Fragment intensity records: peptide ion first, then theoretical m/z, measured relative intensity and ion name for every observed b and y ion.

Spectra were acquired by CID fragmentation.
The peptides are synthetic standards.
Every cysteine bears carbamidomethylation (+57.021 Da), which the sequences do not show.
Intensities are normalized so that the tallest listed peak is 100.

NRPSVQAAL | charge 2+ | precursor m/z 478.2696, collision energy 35
203.139=4 <y2>|271.151=5 <b2>|274.176=2 <y3>|377.204=18 <b7^2>|402.235=4 <y4>|412.722=100 <b8^2>|421.248=1 <y8^2>|455.236=3 <b4>|554.305=6 <b5>|682.363=6 <b6>|
685.388=8 <y7>|753.400=10 <b7>|824.437=6 <b8>

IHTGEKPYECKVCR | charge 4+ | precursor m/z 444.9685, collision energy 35
217.613=2 <y3^2>|251.150=20 <b2>|335.150=5 <y2>|352.198=2 <b3>|361.675=22 <y5^2>|371.172=32 <y8^3>|413.871=2 <y9^3>|426.197=2 <y6^2>|434.218=8 <y3>|475.892=13 <y11^3>|
507.728=5 <y7^2>|509.575=100 <y12^3>|528.261=4 <b9^2>|534.918=2 <b13^3>|538.262=4 <b5>|555.261=16 <y13^3>|556.255=42 <y8^2>|562.313=1 <y4>|620.302=2 <y9^2>|666.357=2 <b6>|
713.334=2 <y11^2>

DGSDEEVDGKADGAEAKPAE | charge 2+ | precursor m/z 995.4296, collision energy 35
316.150=27 <y3>|375.115=4 <b4>|444.245=14 <y4>|479.727=1 <y10^2>|504.157=3 <b5>|515.282=26 <y5>|572.286=5 <y12^2>|633.200=8 <b6>|644.325=9 <y6>|679.333=3 <y14^2>|
715.362=5 <y7>|732.268=22 <b7>|738.292=2 <b15^2>|743.855=9 <y15^2>|772.384=53 <y8>|773.811=17 <b16^2>|808.376=35 <y16^2>|837.858=10 <b17^2>|847.295=38 <b8>|865.889=5 <y17^2>|
886.384=10 <b18^2>|887.411=19 <y9>|904.317=5 <b9>|909.405=5 <y18^2>|921.903=16 <b19^2>|937.916=100 <y19^2>|958.448=35 <y10>|1032.412=9 <b10>|1086.543=10 <y11>|1103.449=20 <b11>|
1143.564=92 <y12>|1218.476=64 <b12>|1258.591=35 <y13>|1275.497=3 <b13>|1346.534=13 <b14>|1357.659=17 <y14>|1475.577=30 <b15>|1486.702=7 <y15>|1546.614=30 <b16>|1615.745=2 <y16>|
1674.709=70 <b17>

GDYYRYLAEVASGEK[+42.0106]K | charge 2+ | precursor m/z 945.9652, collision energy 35
317.218=16 <y2>|445.235=2 <y8^2>|446.261=1 <y3>|503.282=10 <y4>|590.314=21 <y5>|655.283=7 <b5>|661.352=28 <y6>|696.878=1 <y12^2>|723.338=1 <b13^2>|760.420=21 <y7>|
778.409=4 <y13^2>|787.860=2 <b14^2>|818.347=4 <b6>|859.941=100 <y14^2>|872.912=3 <b15^2>|889.463=12 <y8>|917.455=4 <y15^2>|931.431=16 <b7>|960.500=14 <y9>|1002.468=15 <b8>|
1073.584=7 <y10>|1131.510=39 <b9>|1230.579=43 <b10>|1236.647=10 <y11>|1301.616=37 <b11>|1388.648=14 <b12>|1392.748=2 <y12>|1445.670=6 <b13>|1574.712=34 <b14>|1744.818=10 <b15>

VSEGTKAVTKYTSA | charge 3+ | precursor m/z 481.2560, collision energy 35
187.108=15 <b2>|316.150=1 <b3>|335.674=4 <y6^2>|337.179=1 <b7^2>|373.172=13 <b4>|385.208=5 <y7^2>|386.714=6 <b8^2>|420.727=5 <y8^2>|437.237=10 <b9^2>|441.198=13 <y4>|
474.219=6 <b5>|501.285=1 <b10^2>|535.298=7 <y10^2>|563.809=58 <y11^2>|569.293=12 <y5>|582.817=4 <b11^2>|602.314=5 <b6>|628.330=98 <y12^2>|633.340=6 <b12^2>|670.341=21 <y6>|
671.846=100 <y13^2>|673.352=12 <b7>|676.856=55 <b13^2>|769.409=2 <y7>|772.420=2 <b8>|840.446=2 <y8>

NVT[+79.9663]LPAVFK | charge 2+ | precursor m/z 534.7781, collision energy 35
214.119=27 <b2>|294.181=17 <y2>|393.250=3 <y3>|395.133=15 <b3>|464.287=3 <y4>|477.757=23 <y8^2>|508.217=9 <b4>|561.340=58 <y5>|674.424=18 <y6>|676.307=1 <b6>|
775.375=3 <b7>|855.438=100 <y7>

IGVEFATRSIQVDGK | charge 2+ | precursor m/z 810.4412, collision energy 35
319.161=18 <y3>|399.224=3 <b4>|418.230=15 <y4>|481.259=1 <b9^2>|537.801=2 <b10^2>|546.292=14 <b5>|601.830=6 <b11^2>|611.333=18 <y11^2>|617.329=2 <b6>|651.364=3 <b12^2>|
659.372=7 <y6>|675.854=17 <y12^2>|708.878=3 <b13^2>|718.377=1 <b7>|725.388=13 <y13^2>|737.388=3 <b14^2>|746.404=19 <y7>|753.899=24 <y14^2>|874.478=18 <b8>|902.505=10 <y8>|
961.510=14 <b9>|1003.553=19 <y9>|1074.594=71 <b10>|1202.653=53 <b11>|1221.659=20 <y11>|1301.721=53 <b12>|1350.701=6 <y12>|1416.748=100 <b13>|1473.770=11 <b14>

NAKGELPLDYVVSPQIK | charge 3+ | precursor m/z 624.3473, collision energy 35
260.197=2 <y2>|314.182=2 <b3>|355.695=2 <b7^2>|371.204=1 <b4>|385.742=4 <y7^2>|412.237=2 <b8^2>|467.274=7 <y8^2>|469.751=7 <b9^2>|485.308=40 <y4>|500.246=3 <b5>|
524.787=6 <y9^2>|551.282=32 <b10^2>|572.340=54 <y5>|581.329=3 <y10^2>|600.817=78 <b11^2>|613.330=18 <b6>|650.351=22 <b12^2>|671.409=100 <y6>|686.398=3 <y12^2>|693.867=54 <b13^2>|
742.393=1 <b14^2>|750.919=2 <y13^2>|770.477=41 <y7>|779.430=1 <y14^2>|806.422=5 <b15^2>|823.467=4 <b8>|843.477=1 <y15^2>|862.965=40 <b16^2>|878.996=1 <y16^2>|933.540=5 <y8>|
938.494=13 <b9>|1048.567=4 <y9>|1101.557=9 <b10>|1200.626=2 <b11>

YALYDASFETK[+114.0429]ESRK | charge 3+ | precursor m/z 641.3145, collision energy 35
235.108=18 <b2>|303.214=3 <y2>|348.192=7 <b3>|511.255=3 <b4>|569.796=3 <y8^2>|613.312=6 <y9^2>|626.282=3 <b5>|648.831=4 <y10^2>|697.319=1 <b6>|706.344=37 <y11^2>|
787.876=51 <y12^2>|844.418=100 <y13^2>|879.936=11 <y14^2>

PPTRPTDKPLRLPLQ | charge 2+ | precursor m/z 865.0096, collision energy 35
452.262=5 <b4>|470.297=2 <y4>|630.365=5 <b11^2>|686.907=5 <b12^2>|717.433=2 <y12^2>|735.433=2 <b13^2>|765.389=87 <b7>|767.957=3 <y13^2>|791.975=14 <b14^2>|816.483=3 <y14^2>|
836.535=10 <y7>|893.484=3 <b8>|964.630=100 <y8>|1079.657=1 <y9>|1103.621=2 <b10>|1259.722=2 <b11>|1277.758=8 <y11>

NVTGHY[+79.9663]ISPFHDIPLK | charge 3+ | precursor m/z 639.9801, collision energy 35
214.119=6 <b2>|260.197=2 <y2>|315.166=3 <b3>|357.250=17 <y3>|361.713=10 <y6^2>|372.188=1 <b4>|433.184=1 <b7^2>|435.248=2 <y7^2>|470.334=18 <y4>|476.700=2 <b8^2>|
483.774=16 <y8^2>|509.247=6 <b5>|525.226=6 <b9^2>|527.290=16 <y9^2>|583.832=7 <y10^2>|585.361=11 <y5>|598.760=2 <b10^2>|667.290=7 <b11^2>|705.347=9 <y11^2>|722.420=14 <y6>|
724.803=31 <b12^2>|752.276=3 <b6>|773.876=14 <y12^2>|781.345=35 <b13^2>|802.387=45 <y13^2>|829.872=6 <b14^2>|852.911=100 <y14^2>|865.360=6 <b7>|869.488=10 <y7>|886.414=37 <b15^2>|
902.445=5 <y15^2>|952.392=10 <b8>|966.541=9 <y8>|1053.573=6 <y9>|1166.657=2 <y10>|1196.514=4 <b10>

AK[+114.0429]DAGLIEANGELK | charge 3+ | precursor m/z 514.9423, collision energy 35
215.108=3 <b3^2>|260.197=6 <y2>|280.656=3 <y5^2>|314.182=5 <b2>|316.174=3 <y6^2>|335.680=9 <b6^2>|380.695=21 <y7^2>|389.239=3 <y3>|392.222=69 <b7^2>|429.209=6 <b3>|
437.237=68 <y8^2>|446.261=14 <y4>|456.743=84 <b8^2>|492.261=38 <b9^2>|493.779=13 <y9^2>|500.246=4 <b4>|549.283=13 <b10^2>|557.268=7 <b5>|557.809=3 <y11^2>|560.304=33 <y5>|
577.794=3 <b11^2>|615.322=8 <y12^2>|631.341=58 <y6>|642.315=11 <b12^2>|670.352=100 <b6>|698.857=13 <b13^2>|736.391=2 <y13^2>|760.384=78 <y7>|783.436=26 <b7>|873.468=5 <y8>|
912.479=2 <b8>

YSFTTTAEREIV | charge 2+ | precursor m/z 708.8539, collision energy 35
231.170=2 <y2>|251.103=7 <b2>|358.701=2 <y6^2>|398.171=3 <b3>|409.224=2 <y7^2>|459.748=3 <y8^2>|499.219=17 <b4>|510.272=2 <y9^2>|516.314=33 <y4>|529.251=2 <b9^2>|
583.806=29 <y10^2>|593.772=2 <b10^2>|600.266=9 <b5>|627.322=7 <y11^2>|645.357=58 <y5>|650.314=3 <b11^2>|701.314=3 <b6>|716.394=55 <y6>|772.351=7 <b7>|817.441=100 <y7>|
901.394=8 <b8>|918.489=89 <y8>|1019.537=65 <y9>|1166.605=31 <y10>|1253.637=5 <y11>

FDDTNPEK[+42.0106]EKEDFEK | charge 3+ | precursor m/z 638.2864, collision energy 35
263.103=9 <b2>|378.130=4 <b3>|423.224=3 <y3>|479.177=3 <b4>|547.772=4 <y8^2>|593.220=5 <b5>|612.293=1 <y9^2>|660.820=30 <y10^2>|717.841=25 <y11^2>|745.818=2 <b12^2>|
768.365=12 <y12^2>|825.878=100 <y13^2>|883.392=37 <y14^2>